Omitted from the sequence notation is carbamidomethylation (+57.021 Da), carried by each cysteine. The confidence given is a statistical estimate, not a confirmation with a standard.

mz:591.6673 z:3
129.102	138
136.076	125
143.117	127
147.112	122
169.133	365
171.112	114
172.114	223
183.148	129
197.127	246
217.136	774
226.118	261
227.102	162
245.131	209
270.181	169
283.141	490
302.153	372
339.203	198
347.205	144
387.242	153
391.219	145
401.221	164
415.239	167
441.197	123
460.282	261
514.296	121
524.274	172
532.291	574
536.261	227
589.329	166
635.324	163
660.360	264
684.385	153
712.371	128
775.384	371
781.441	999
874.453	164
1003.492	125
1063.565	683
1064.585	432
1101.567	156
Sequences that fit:
1. MIGLVPVPGQPGLMHVK: near certain, 99%
Monoisotopic mass: 1771.9841 Da; Precursor error: -2.3 ppm; Share of listed intensity explained: 64%; From protein: SNF1 protein kinase subunit beta-3 (GAL83, Q04739); Residues: 187-203; Organism: Saccharomyces cerevisiae; Neutral mass: 1771.980 Da; Stretches of unproven order: M1-I2, P6-V7, P8-Q10, G12-V16
Interpreted peaks: {"y7": 781.441, "a2": 217.136, "y10": 1063.565, "y10^2": 532.291, "internal PGQ": 283.141, "b3": 302.153, "internal VP-CO": 169.133, "internal QP": 226.118, "internal VP": 197.127, "internal PGLMH": 536.261, "b2": 245.131, "internal GLV": 270.181, "b4": 415.239, "y6": 684.385, "a4": 387.242, "y7^2": 391.219, "y1-H2O": 129.102, "internal IG-CO": 143.117, "y1": 147.112, "b5": 514.296, "internal IG": 171.112}

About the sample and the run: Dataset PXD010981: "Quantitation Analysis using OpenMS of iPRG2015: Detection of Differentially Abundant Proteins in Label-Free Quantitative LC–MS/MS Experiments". Organism(s): Saccharomyces cerevisiae. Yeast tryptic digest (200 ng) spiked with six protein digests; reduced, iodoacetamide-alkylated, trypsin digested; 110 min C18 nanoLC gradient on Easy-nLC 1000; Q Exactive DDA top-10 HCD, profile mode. Recorded for this sample: strain: S288c (ATCC 204508); material: tryptic digest of whole cells with spiked-in protein digests; spike-in mixture: sample 1. Enzyme used for proteolysis: trypsin. The spectra come from Q Exactive, and fragmentation was by HCD.